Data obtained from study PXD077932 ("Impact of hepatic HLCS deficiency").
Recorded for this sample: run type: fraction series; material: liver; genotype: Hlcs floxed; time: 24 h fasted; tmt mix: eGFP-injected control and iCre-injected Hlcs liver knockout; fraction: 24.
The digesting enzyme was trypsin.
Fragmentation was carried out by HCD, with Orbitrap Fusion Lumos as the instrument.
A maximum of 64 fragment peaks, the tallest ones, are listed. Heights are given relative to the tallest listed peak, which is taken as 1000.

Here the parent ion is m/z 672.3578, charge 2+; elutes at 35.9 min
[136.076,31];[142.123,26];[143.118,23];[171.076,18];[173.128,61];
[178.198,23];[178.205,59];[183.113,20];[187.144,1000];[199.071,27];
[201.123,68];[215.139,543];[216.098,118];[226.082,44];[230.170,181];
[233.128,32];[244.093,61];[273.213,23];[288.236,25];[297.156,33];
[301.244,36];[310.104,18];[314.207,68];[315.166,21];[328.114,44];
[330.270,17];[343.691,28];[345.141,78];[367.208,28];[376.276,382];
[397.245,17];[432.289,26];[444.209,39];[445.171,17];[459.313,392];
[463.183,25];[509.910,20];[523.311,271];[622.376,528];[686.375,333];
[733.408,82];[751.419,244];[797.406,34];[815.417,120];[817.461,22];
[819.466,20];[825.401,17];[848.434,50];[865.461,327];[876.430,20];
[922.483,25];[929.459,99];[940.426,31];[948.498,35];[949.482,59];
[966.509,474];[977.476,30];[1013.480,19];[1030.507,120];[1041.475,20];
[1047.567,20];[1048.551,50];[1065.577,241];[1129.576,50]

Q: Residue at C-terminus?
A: Lysine, written K.

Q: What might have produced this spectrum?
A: TIVTNEYM(+15.99)K(+229.16)
Posterior probability: 99%

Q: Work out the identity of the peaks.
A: immonium Y at 136.076 | VT-CO internal at 173.128 | VT-H2O internal at 183.113 | a2 at 187.144 | VT internal at 201.123 | b2 at 215.139 | TN internal at 216.098 | NE-H2O internal at 226.082 | whole tag at 230.170 | NE internal at 244.093 | VTN-H2O internal at 297.156 | b3 at 314.207 | VTN internal at 315.166 | TNE internal at 345.141 | y1 at 376.276 | b4-H2O at 397.245 | VTNE internal at 444.209 | y2-CH4SO at 459.313 | y2 at 523.311 | y3-CH4SO at 622.376 | y3 at 686.375 | y4-CH4SO at 751.419 | y4-H2O at 797.406 | y4 at 815.417 | y5-CH4SO at 865.461 | y5 at 929.459 | y6-CH4SO at 966.509 | y6-NH3 at 1013.480 | y6 at 1030.507 | y7-CH4SO at 1065.577 | y7 at 1129.576